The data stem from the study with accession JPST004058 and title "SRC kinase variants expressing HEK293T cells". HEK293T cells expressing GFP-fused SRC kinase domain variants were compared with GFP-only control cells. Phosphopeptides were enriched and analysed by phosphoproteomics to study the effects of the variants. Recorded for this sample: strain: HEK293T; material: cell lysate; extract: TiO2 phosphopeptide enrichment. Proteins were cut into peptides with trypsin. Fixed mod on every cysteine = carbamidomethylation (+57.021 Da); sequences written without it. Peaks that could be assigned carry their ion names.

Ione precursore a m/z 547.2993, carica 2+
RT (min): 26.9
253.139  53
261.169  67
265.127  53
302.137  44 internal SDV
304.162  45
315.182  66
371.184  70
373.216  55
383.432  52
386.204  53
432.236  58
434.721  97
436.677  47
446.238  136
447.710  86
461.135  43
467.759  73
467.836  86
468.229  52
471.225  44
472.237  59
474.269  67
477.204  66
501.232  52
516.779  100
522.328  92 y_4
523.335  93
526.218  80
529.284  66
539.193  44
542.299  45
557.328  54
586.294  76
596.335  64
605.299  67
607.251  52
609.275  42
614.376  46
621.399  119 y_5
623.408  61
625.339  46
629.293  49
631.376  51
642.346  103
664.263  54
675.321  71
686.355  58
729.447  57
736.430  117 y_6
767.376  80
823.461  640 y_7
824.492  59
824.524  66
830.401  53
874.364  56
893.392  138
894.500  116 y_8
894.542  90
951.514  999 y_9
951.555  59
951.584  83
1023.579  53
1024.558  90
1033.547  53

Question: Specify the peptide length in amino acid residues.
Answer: 11 residues in total.

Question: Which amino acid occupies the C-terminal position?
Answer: It is lysine (K).

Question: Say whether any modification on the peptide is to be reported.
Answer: Modifications to report: none.

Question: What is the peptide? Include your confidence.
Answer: AAGASDVVLYK
Confidence: near certain, 99%
Could also be: n/a

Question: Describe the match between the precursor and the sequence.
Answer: Using the theoretical m/z of 547.2980, one obtains an error of +2.3 ppm.